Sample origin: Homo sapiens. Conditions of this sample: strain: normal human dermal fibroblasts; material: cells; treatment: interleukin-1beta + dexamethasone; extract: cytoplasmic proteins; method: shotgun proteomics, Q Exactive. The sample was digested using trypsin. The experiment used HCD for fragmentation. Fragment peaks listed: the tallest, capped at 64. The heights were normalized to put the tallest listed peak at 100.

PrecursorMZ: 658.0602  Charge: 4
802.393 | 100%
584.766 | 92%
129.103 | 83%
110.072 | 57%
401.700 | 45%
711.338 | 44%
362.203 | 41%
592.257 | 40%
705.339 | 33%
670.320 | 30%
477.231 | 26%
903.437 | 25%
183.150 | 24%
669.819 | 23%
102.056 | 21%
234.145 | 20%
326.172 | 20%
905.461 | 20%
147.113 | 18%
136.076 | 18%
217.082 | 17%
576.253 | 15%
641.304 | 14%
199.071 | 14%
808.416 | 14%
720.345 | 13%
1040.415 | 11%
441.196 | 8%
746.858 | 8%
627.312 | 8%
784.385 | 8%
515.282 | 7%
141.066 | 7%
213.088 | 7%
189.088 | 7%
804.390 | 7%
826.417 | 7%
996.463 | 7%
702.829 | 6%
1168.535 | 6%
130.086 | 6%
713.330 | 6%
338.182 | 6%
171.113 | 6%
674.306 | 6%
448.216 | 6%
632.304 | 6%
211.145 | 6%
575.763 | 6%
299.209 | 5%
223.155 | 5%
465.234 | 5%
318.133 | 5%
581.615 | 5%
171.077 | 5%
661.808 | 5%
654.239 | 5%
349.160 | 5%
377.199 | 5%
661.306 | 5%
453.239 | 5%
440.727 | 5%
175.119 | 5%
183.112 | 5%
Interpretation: KAVTDTHENGDLGTASETPLDDGASK
Reliability: high, 99%
Precursor error: -1.3 ppm
Bonds covered: 16 of 25
Source protein: Golgi-associated PDZ and coiled-coil motif-containing protein (GOPC, Q9HD26)
Observed mass: 2628.212 Da
Residues the ladder does not order: K1-V3, T4-D5, T6-H7, E8-N9, G10-D11, A15-E17, G23-A24
Assignments: {"E immonium": 102.056, "H immonium": 110.072, "y1-H2O": 129.103, "y1-NH3": 130.086, "y1": 147.113, "int. AV": 171.113, "b2-NH3": 183.112, "int. PL-CO": 183.150, "int. TD-CO": 189.088, "int. TD-H2O": 199.071, "int. PL": 211.145, "int. TD": 217.082, "y2": 234.145, "b3": 299.209, "int. PLD": 326.172, "y4": 362.203, "b7++": 377.199, "y8++": 401.700, "int. PLDD": 441.196, "y5": 477.231, "b5": 515.282, "b11-H2O++": 575.763, "b11-NH3++": 576.253, "b11++": 584.766, "y6": 592.257, "b12-H2O++": 632.304, "b12++": 641.304, "b13-NH3++": 661.306, "b13-NH3++ iso1": 661.808, "b13++": 669.819, "b13++ iso1": 670.320, "y7": 705.339, "b14-H2O++": 711.338, "b14++": 720.345, "b15-H2O++": 746.858, "y8-H2O": 784.385, "y8": 802.393, "y9": 903.437, "b9": 996.463, "b11": 1168.535}